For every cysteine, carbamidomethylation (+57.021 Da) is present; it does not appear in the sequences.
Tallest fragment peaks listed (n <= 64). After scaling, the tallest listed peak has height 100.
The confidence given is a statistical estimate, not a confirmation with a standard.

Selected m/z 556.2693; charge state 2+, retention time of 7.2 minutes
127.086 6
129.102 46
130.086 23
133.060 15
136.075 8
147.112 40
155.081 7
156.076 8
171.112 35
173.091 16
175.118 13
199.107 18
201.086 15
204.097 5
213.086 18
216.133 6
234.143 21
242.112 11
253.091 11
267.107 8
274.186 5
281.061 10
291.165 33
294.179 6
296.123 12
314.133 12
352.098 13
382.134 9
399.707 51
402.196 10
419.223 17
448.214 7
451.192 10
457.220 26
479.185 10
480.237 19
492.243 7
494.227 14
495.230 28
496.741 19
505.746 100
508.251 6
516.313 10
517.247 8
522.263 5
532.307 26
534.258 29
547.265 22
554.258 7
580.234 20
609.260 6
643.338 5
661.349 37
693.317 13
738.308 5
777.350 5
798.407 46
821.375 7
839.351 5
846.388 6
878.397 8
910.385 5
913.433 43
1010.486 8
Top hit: TPDHEIQGSK, probability 0.99
Molecular formula: C46H74N14O18
Precursor error: -5.8 ppm
Share of listed intensity explained: 73%
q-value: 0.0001
Species: Mus musculus
Stretches of unproven order: none
Peak identities:
y1-H2O+: 129.102
y1-NH3+: 130.086
y1+: 147.112
a2+: 171.112
b2+: 199.107
int(PD): 213.086
y2-H2O+: 216.133
y2+: 234.143
int(DH): 253.091
int(HE): 267.107
y3+: 291.165
b3-H2O+: 296.123
b3+: 314.133
int(DHE): 382.134
y7++: 399.707
y4-NH3+: 402.196
y4+: 419.223
y8-H2O++: 448.214
b4+: 451.192
y8++: 457.220
int(PDHE): 479.185
y9-H2O++: 496.741
y9++: 505.746
int(HEIQ): 508.251
y5+: 532.307
parent-H2O++: 547.265
b5+: 580.234
y6-H2O+: 643.338
y6+: 661.349
b6+: 693.317
y7+: 798.407
b7+: 821.375
b8+: 878.397
y8+: 913.433
y9+: 1010.486

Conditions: The sample under study is from Mus musculus. Sample conditions: strain: C57BL/6J; material: quadriceps muscle; extract: multiplexed kinase inhibitor bead enrichment. Enzymatic digestion was performed using trypsin. Run on Q Exactive HF, fragmented with HCD.